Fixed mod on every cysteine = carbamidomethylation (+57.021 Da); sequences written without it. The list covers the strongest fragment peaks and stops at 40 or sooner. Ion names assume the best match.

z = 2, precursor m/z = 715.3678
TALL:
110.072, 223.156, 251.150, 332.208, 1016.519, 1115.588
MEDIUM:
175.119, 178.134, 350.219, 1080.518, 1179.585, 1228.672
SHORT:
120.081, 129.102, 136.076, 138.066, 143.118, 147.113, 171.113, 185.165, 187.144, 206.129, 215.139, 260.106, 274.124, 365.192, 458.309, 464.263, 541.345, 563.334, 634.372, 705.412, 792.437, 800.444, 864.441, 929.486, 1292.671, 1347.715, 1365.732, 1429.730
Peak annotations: 175.119 y1, 458.309 y4, 864.441 y7, 1080.518 y9, 1179.585 y10, 1292.671 y11, 251.150 b2, 350.219 b3, 541.345 y5-CH4SO, 800.444 y7-CH4SO, 929.486 y8-CH4SO, 1016.519 y9-CH4SO, 1115.588 y10-CH4SO, 1228.672 y11-CH4SO, 332.208 b3-H2O, 223.156 a2, 1429.730 precursor, 143.118 int. GL-CO, 171.113 int. GL, 260.106 int. CV, 110.072 immonium H
What it could be:
  HLVSECVM[+15.9949]GLLR (confident)
Mass error: -0.5 ppm
Share of listed intensity explained: 85%
Backbone bonds with an ion: 6 of 11
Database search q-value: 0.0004
Neutral mass: 1428.721 Da

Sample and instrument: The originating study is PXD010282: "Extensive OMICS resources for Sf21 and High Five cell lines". The study covers Spodoptera frugiperda and Trichoplusia ni. Sample conditions: strain: Sf21; material: cells; extract: tryptic peptides, high pH reversed-phase prefractionated; method: MaxQuant Andromeda peak list, HCD FTMS. enzyme=trypsin. Charge deconvolution was applied to those fragments whose charge was readable.